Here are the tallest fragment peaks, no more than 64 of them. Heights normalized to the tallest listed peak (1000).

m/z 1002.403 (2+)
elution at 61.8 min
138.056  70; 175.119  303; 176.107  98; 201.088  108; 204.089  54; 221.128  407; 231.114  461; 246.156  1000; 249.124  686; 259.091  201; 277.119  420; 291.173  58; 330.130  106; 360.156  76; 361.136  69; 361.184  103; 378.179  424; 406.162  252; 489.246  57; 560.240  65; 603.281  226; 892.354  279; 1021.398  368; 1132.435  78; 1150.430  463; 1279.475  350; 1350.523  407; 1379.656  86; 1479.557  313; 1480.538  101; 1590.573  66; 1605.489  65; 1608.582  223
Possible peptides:
- FTFEEAEEEC(+57.02)ENQDAR (0.99)
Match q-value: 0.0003 | Source protein: Versican core protein (VCAN, A0ABI7Z9G7)
Fragment ions: 175.119 [y1], 201.088 [internal-EA], 221.128 [a2], 231.114 [b2-H2O], 246.156 [y2], 249.124 [b2], 259.091 [internal-EE], 277.119 [internal-FE], 330.130 [internal-EEA], 361.184 [y3], 378.179 [b3-H2O], 406.162 [internal-FEE], 489.246 [y4], 603.281 [y5], 892.354 [y7], 1021.398 [y8], 1132.435 [y9-H2O], 1150.430 [y9], 1279.475 [y10], 1350.523 [y11], 1479.557 [y12], 1590.573 [y13-H2O], 1608.582 [y13]

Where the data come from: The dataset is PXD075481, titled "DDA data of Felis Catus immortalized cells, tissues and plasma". Sample source (organism): Felis catus. Sample details: material: brain tissue; health: healthy. Cleavage enzyme: trypsin. MS2 spectra: HCD, acquired on Q Exactive HF.